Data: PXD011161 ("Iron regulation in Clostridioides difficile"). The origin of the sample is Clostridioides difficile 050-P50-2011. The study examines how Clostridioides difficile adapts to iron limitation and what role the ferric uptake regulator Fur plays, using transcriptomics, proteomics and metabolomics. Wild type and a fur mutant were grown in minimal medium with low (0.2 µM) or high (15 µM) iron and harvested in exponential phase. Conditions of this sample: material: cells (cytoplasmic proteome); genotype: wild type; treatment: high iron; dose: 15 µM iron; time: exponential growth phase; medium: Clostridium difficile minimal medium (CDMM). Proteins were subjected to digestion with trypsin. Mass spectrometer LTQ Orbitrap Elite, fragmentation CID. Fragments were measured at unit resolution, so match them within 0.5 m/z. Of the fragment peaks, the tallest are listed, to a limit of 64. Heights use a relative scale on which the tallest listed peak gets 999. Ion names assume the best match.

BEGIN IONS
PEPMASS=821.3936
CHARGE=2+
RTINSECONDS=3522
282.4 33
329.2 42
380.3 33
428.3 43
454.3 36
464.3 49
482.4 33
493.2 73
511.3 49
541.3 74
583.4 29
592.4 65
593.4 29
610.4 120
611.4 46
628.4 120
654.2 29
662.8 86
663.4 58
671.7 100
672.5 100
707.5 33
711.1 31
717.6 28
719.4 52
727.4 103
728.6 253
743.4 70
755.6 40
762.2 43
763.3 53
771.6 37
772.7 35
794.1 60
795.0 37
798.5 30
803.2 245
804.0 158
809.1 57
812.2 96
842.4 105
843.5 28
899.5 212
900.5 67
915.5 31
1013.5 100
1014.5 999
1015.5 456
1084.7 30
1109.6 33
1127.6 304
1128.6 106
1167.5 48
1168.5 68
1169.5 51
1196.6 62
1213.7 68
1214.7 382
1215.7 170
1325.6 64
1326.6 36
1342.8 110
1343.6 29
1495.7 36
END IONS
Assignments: 454.3 y_4, 541.3 y_5 +S, 727.4 y_6 +W, 842.4 y_7 +D, 899.5 y_8 +G, 1014.5 y_9 +N[Deamidated], 1127.6 y_10 +L, 1214.7 y_11 +S, 1342.8 y_12 +Q, 671.7 y_12^2, 728.6 y_13^2 +I, 428.3 b_4, 628.4 b_6 +SL, 743.4 b_7 +N[Deamidated], 915.5 b_9 +GD, 1495.7 b_14, 1109.6 y_10-H2O, 1196.6 y_11-H2O, 1325.6 y_12-NH3, 662.8 y_12-H2O^2, 282.4 b_3-H2O, 610.4 b_6-H2O, 1084.7 b_10-NH3, 812.2 prec-H2O^2, 843.5 y_7 13C, 900.5 y_8 13C, 1015.5 y_9 13C, 1128.6 y_10 13C, 1215.7 y_11 13C, 1326.6 y_12-NH3 13C, 1343.6 y_12 13C
What it could be:
1. VSIQSLN[Deamidated]GDWSSGYK, probability 0.99
Modified residues: deamidation on N7; Elemental formula: C72H108N18O26; Theoretical neutral mass: 1640.7682 Da; Share of listed intensity explained: 70%; Backbone bonds with an ion: 11 of 14; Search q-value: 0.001; Residues the ladder does not order: V1-S2, S12-Y14